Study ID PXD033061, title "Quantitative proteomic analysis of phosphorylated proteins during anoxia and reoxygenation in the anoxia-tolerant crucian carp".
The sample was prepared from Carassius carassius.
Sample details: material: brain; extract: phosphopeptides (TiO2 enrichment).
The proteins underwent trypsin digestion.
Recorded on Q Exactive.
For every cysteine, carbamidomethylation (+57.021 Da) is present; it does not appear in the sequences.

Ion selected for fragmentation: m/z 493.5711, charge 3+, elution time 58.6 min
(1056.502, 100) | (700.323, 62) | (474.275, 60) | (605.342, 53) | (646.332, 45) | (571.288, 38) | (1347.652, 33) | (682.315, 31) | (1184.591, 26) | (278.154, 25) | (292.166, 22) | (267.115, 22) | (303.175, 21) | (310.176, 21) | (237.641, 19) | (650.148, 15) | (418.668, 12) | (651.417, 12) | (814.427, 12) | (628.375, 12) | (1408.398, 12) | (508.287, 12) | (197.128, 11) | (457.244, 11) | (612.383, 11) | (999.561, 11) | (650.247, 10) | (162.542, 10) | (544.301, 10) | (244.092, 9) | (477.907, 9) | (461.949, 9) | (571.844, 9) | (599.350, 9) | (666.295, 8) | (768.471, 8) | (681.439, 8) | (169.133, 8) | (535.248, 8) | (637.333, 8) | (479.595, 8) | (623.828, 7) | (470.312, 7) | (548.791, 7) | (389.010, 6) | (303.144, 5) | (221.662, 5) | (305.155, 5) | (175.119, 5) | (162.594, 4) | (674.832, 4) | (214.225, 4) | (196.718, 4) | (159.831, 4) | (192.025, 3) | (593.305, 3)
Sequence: MYKDQIENFYK
Conf.: 99%
Precursor mass error: +0.2 ppm
Cleavages seen: 8 of 10
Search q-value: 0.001
Source protein: Long-chain-fatty-acid--CoA ligase ACSBG2 (LOC113107249, A0A6P6PV41)
Precursor neutral mass: 1477.691 Da
Stretches of unproven order: D4-Q5, Y10-K11
Peak assignments:
mz,ion
267.115,a2+
292.166,y2-H2O+
310.176,y2+
457.244,y3+
535.248,internal YKDQ
571.288,y4+
666.295,b5+
682.315,y5-H2O+
700.323,y5+
1056.502,y8+
1184.591,y9+
1347.652,y10+